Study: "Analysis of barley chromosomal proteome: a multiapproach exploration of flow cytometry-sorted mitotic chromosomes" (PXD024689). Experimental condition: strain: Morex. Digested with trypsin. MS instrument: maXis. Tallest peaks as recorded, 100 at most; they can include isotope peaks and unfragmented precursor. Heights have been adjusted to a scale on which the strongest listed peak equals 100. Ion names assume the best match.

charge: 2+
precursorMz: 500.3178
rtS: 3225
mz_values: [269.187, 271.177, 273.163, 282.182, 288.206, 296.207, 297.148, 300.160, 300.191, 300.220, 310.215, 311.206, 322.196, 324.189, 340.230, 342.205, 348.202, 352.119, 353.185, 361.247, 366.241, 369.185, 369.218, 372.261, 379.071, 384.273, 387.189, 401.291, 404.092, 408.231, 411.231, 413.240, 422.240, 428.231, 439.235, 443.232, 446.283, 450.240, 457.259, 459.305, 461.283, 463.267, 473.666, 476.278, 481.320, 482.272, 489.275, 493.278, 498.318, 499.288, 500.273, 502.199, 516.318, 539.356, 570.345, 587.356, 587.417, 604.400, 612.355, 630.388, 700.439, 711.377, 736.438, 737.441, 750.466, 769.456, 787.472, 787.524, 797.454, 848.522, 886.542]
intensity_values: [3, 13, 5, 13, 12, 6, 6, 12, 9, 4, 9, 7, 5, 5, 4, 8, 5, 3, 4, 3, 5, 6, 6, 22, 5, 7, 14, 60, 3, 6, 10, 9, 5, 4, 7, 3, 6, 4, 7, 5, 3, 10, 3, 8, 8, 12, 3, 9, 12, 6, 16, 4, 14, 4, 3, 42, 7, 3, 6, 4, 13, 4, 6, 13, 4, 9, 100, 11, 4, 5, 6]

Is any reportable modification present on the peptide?
Modifications to report: none.

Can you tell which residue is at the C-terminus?
R, arginine.

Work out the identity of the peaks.
288.206 → y2
401.291 → y3
516.318 → y4
587.356 → y5
700.439 → y6
787.472 → y7
886.542 → y8
300.191 → b3
271.177 → y2-NH3
342.205 → y6-NH3^2
769.456 → y7-H2O
282.182 → b3-H2O
300.160 → internal-IAD
387.189 → internal-SIAD
413.240 → internal-IADL

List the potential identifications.
IVSIADLIR
Conf.: very high

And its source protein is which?
GTP cyclohydrolase II (LOC123408293, A0A8I6YQU0), residues 317 to 325 (not unique: other genes encoding it, 2).